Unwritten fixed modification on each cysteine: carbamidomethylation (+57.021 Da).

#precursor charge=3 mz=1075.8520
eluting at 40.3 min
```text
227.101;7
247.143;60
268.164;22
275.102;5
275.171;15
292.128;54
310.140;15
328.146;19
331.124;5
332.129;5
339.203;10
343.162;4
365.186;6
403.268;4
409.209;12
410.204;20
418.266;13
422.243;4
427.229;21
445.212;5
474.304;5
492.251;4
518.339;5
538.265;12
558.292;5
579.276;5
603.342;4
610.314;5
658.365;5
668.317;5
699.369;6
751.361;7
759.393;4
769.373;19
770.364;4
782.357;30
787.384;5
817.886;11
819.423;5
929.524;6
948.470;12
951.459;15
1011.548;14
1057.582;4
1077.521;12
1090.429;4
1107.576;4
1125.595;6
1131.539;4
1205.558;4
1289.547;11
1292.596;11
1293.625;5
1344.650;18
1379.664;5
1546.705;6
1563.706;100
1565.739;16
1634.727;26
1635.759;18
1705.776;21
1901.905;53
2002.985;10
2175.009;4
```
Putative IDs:
* FVYQPETVSTATPVAAPSSSQEESEEAKGAK | high, 99%
Error: -0.6 ppm | Matched intensity: 67% | From protein: Uncharacterized protein (PTTT1_LOCUS9026, A0A8J9S419) | Protein positions: 173-203
Peak assignments:
- internal PE, 227.101
- b2, 247.143
- internal PVA, 268.164
- y3, 275.171
- internal YQ, 292.128
- internal PVAA, 339.203
- internal APSS, 343.162
- y4, 403.268
- b3, 410.204
- y5, 474.304
- b4, 538.265
- y6, 603.342
- y15++, 782.357
- y16++, 817.886
- y8, 819.423
- y9, 948.470
- y19++, 951.459
- y10, 1077.521
- y23++, 1131.539
- y11, 1205.558
- y12, 1292.596
- y27++, 1344.650
- y15-NH3, 1546.705
- y15, 1563.706
- y16, 1634.727
- y17, 1705.776
- y19, 1901.905
- y20, 2002.985
- y22, 2175.009

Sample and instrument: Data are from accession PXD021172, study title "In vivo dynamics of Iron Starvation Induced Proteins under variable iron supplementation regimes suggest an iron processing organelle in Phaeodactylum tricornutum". The sample comes from Phaeodactylum tricornutum. Conditions of this sample: material: cells. The peptides come from proteins digested with trypsin. For these measurements the instrument was Q Exactive Plus.